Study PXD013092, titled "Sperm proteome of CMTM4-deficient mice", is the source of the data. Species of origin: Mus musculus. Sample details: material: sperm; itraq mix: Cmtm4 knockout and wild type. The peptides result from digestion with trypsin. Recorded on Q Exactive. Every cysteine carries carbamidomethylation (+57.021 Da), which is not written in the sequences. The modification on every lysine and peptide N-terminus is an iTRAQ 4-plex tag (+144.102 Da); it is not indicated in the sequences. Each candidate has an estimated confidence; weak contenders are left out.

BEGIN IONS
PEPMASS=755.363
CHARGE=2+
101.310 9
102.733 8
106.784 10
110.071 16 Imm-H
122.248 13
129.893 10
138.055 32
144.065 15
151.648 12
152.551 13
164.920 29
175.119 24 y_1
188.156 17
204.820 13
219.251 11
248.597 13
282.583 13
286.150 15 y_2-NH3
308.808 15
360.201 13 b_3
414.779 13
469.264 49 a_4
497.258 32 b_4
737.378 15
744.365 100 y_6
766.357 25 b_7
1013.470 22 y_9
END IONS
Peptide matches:
#1 ASGHPGDPESQQR - likely, 70%
Precursor neutral mass: 1508.711 Da